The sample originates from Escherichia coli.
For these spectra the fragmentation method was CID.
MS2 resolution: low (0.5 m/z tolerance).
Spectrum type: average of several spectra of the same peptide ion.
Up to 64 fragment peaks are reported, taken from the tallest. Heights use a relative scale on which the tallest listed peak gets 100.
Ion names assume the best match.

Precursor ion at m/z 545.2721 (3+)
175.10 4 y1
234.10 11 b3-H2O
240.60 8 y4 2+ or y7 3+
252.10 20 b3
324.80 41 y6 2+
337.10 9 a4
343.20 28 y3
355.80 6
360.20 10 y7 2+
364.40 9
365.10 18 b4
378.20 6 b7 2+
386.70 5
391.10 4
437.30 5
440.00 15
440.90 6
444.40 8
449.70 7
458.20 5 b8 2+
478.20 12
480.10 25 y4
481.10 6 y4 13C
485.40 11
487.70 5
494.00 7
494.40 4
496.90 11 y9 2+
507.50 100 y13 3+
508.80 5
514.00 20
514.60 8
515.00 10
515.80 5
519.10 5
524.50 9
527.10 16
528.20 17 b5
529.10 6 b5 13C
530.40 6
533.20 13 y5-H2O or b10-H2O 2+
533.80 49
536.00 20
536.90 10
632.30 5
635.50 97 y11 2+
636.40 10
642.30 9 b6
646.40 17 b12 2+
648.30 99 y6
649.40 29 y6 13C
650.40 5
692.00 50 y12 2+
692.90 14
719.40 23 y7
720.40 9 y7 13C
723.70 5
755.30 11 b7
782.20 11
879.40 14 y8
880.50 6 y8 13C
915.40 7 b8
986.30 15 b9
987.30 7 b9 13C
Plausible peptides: {"GGHIYNIC(+57.02)APAHPAR": "99%"}
Modifications: carbamidomethylation on C8; Chemical formula: C71H108N24O19S; Intensity explained: 70%; Backbone bonds with an ion: 11 of 14